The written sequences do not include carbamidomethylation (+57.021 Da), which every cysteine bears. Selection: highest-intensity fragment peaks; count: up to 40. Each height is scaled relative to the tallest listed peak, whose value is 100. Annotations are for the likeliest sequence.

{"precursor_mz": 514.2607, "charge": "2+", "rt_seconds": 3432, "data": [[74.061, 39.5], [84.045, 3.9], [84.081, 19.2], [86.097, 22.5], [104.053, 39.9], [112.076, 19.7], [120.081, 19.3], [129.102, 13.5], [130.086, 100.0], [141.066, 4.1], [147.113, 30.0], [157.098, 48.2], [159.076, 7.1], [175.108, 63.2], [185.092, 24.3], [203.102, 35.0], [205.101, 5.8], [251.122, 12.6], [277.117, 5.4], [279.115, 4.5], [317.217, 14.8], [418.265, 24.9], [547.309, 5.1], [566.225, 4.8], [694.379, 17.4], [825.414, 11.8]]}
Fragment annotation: y1-NH3 (130.086); a2 (175.108); immonium M (104.053); a1 (74.061); b2 (203.102); y1 (147.113); y4 (418.265); b2-H2O (185.092); immonium L/I (86.097); immonium F (120.081); immonium K-NH3 (84.081); y6 (694.379); y3 (317.217); y1-H2O (129.102); internal-MF-CO (251.122); y7 (825.414); internal-TG (159.076); internal-FE (277.117); y5 (547.309); internal-MF (279.115); internal-TG-H2O (141.066); immonium E-H2O (84.045)
Suggested sequence: TTMFETGIK (99%)
Modifications: none
Elemental formula: C45H74N10O15S
Calculated monoisotopic mass: 1026.5056 Da
Error: +1.2 ppm
Explained intensity: 87%

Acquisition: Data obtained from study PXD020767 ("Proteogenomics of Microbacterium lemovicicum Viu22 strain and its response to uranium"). The sample was obtained from Microbacterium sp. LEw-1055. Sample conditions: strain: Viu22. Cleavage enzyme: trypsin. Acquisition instrument: Q Exactive HF.